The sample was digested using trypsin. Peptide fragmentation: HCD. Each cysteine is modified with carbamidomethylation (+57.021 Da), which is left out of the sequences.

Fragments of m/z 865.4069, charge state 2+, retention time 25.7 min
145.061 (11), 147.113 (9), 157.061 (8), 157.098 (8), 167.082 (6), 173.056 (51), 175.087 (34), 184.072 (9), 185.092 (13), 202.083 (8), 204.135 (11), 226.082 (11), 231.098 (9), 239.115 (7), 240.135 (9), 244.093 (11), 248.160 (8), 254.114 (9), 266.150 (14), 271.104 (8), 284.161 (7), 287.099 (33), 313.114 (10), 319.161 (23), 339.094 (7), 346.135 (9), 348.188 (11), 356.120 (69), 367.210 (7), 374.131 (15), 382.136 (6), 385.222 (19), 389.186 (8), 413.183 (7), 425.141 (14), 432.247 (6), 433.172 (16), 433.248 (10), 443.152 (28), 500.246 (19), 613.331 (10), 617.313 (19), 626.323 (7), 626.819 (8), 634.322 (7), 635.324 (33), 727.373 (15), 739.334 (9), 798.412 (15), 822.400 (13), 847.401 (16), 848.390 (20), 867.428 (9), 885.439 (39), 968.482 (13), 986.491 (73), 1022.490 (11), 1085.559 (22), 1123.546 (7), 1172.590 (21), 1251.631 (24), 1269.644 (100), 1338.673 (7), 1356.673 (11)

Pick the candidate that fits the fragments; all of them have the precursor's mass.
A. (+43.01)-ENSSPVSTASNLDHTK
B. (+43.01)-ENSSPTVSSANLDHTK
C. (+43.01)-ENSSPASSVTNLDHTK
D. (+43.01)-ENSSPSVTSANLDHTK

Pick D, (+43.01)-ENSSPSVTSANLDHTK. Matching b and y ions: 15 for A, 15 for B, 13 for C and 17 for D.

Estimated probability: 0.99
Fragment annotation: {"a1": 145.061, "y1": 147.113, "internal SP-CO": 157.098, "internal SP-H2O": 167.082, "b1": 173.056, "internal NS-H2O": 184.072, "internal SP": 185.092, "internal NS": 202.083, "internal HT": 239.115, "y2": 248.160, "internal PSV-H2O": 266.150, "internal PSV": 284.161, "b2": 287.099, "a3": 346.135, "b3-H2O": 356.120, "y3-H2O": 367.210, "b3": 374.131, "y3": 385.222, "b4-H2O": 443.152, "y4": 500.246, "y5": 613.331, "y12-H2O(2+)": 626.323, "y12-H2O(2+) 13C": 626.819, "y12(2+)": 635.324, "y6": 727.373, "y7": 798.412, "y8-H2O": 867.428, "y8": 885.439, "y9-H2O": 968.482, "y9": 986.491, "y10": 1085.559, "y11": 1172.590, "y12-H2O": 1251.631, "y12": 1269.644, "y13-H2O": 1338.673, "y13": 1356.673}